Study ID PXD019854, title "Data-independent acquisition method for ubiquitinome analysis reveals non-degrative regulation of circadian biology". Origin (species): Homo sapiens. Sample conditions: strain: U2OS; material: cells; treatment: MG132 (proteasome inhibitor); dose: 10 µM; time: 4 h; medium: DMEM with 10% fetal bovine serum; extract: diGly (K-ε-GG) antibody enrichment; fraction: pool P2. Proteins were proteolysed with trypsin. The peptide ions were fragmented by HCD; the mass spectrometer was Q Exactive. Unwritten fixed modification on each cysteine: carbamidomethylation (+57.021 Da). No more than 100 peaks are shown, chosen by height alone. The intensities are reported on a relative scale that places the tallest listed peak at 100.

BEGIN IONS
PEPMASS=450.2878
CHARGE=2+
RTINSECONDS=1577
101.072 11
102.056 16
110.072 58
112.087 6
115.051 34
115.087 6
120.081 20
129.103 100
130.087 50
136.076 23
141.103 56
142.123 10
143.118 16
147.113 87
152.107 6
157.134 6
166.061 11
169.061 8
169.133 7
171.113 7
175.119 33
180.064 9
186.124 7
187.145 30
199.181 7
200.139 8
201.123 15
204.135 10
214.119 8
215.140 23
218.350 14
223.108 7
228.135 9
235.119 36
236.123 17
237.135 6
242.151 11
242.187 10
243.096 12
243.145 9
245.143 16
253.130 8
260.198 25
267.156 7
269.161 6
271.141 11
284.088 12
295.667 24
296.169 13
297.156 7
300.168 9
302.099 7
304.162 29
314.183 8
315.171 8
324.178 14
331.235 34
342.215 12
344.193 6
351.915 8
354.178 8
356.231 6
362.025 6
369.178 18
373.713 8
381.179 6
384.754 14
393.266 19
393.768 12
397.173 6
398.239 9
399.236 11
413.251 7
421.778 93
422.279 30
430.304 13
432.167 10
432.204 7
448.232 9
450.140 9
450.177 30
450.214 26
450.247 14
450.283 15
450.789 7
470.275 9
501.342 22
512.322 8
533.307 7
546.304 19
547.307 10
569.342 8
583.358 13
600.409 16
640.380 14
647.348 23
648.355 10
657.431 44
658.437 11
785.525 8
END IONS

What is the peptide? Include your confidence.
K[+114.0429]GVAVALK - 0.99

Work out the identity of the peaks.
- 147.113: y1
- 260.198: y2
- 331.235: y3
- 430.304: y4
- 501.342: y5
- 600.409: y6
- 657.431: y7
- 300.168: b2
- 399.236: b3
- 470.275: b4
- 569.342: b5
- 640.380: b6
- 129.103: y1-H2O
- 130.087: y1-NH3
- 242.187: y2-H2O
- 228.135: internal GVA
- 242.151: internal AVA
- 658.437: y7 isotope

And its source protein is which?
Isoform 2 of Serine hydroxymethyltransferase, cytosolic (SHMT1, P34896-2), residues 271 to 278.

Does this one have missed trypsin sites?
Missed cleavages: none.

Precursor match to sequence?
Error in ppm: +1.2 (calculated m/z 450.2873).

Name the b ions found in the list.
b2, b3, b4, b5 and b6.